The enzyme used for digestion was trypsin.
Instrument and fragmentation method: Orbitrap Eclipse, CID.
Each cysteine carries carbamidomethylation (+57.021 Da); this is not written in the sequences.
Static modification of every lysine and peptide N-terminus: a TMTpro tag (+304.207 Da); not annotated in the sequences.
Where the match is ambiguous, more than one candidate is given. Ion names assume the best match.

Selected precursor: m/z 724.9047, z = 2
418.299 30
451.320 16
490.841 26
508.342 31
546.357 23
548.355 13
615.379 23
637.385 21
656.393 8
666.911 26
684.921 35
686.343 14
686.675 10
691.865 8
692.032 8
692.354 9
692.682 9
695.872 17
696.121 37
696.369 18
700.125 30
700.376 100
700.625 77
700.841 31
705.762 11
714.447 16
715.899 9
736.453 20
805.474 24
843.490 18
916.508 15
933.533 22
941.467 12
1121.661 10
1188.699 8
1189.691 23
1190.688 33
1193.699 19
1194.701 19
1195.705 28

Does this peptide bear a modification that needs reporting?
Yes; phosphorylation on S3.

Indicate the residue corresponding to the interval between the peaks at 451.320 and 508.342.
It works out to 57.022, which fits glycine (G) (residue mass 57.021).

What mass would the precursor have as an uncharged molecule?
Taking the proton mass 1.00728 off the m/z and then multiplying by 2 gives 1447.795 Da.

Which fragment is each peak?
{"418.299": "b1", "451.320": "y1", "508.342": "y2", "546.357": "b2", "615.379": "b3-H3PO4", "637.385": "y3", "714.447": "b4-H3PO4", "715.899": "parent-H2O++", "736.453": "y4", "805.474": "y5-H3PO4", "843.490": "b5-H3PO4", "933.533": "y6-H3PO4", "941.467": "b5"}

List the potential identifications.
LQS(ph)VEGK (0.99)